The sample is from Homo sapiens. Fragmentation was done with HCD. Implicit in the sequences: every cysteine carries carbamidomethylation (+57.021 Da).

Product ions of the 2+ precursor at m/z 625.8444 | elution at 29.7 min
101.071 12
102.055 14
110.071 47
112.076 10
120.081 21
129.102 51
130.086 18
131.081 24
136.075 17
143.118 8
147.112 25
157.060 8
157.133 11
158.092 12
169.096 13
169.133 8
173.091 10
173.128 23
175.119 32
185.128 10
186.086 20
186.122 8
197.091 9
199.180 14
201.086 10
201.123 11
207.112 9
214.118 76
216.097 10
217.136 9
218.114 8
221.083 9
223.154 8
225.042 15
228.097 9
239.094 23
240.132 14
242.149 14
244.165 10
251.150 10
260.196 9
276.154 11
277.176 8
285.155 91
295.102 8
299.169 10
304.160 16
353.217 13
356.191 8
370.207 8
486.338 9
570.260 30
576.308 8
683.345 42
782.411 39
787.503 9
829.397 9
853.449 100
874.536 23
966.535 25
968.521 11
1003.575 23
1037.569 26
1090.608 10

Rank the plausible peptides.
VNAIAVLHEER - 99%

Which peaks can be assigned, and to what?
y1 = 175.119 | y2 = 304.160 | y4 = 570.260 | y5 = 683.345 | y6 = 782.411 | y7 = 853.449 | y8 = 966.535 | y9 = 1037.569 | y10(2+) = 576.308 | b2 = 214.118 | b3 = 285.155 | y1-17 = 158.092 | b2-17 = 197.091 | a2 = 186.122 | int AI-28 = 157.133 | int AI = 185.128 | int NA = 186.086 | int LH-28 = 223.154 | int LH = 251.150 | int NAI = 299.169 | int NAIA = 370.207 | Imm-E = 102.055 | Imm-H = 110.071

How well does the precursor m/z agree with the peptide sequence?
Calculated m/z 625.8462 implies an error of -2.9 ppm.

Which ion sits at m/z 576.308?
m/z 576.308 is due to y10(2+), that is, the last 10 residues (NAIAVLHEER), charge 2+.

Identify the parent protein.
Immediate early response 3-interacting protein 1 (IER3IP1, Q9Y5U9), residues 16 to 26.